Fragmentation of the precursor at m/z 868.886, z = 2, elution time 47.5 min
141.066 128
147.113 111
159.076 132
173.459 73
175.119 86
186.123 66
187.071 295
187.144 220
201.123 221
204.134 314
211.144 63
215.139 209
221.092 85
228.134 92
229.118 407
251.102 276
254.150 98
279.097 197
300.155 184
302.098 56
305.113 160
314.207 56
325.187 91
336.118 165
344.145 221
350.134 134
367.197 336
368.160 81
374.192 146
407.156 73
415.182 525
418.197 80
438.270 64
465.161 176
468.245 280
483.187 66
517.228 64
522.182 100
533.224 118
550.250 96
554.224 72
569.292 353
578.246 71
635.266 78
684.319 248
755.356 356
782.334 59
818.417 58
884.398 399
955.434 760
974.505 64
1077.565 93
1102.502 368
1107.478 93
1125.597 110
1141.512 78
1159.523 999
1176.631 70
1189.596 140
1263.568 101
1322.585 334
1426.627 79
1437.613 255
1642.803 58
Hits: {"ADIDYGFAEADTTYGK": "almost certain"}
Modifications: none | Chemical formula: C77H109N17O29 | Intensity explained: 72% | Precursor neutral mass: 1735.757 Da
Peaks accounted for:
y1: 147.11
a2: 159.08
y2-H2O: 186.12
b2: 187.07
internal-DI-CO: 201.12
y2: 204.13
internal-YG: 221.09
internal-DI: 229.12
internal-DY-CO: 251.10
internal-DY: 279.10
b3: 300.16
internal-DYG: 336.12
internal-DID: 344.15
y3: 367.20
internal-YGF: 368.16
b4: 415.18
y4: 468.25
internal-DYGF: 483.19
a5: 550.25
y5: 569.29
b5: 578.25
b6: 635.27
y6: 684.32
y7: 755.36
b7: 782.33
y8: 884.40
y9: 955.43
y10: 1102.50
y11-H2O: 1141.51
y11: 1159.52
y12: 1322.59
y13: 1437.61

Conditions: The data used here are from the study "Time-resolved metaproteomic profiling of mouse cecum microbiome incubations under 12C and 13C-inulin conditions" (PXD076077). Cecal microbial cells incubated anaerobically at 37 °C in 10-fold diluted Gifu medium with 4 g/l inulin or U-13C-inulin; proteins trypsin-digested; label-free DDA LC-MS/MS on Orbitrap Fusion. Proteins were digested with trypsin. Which instrument and fragmentation? Orbitrap Fusion and HCD.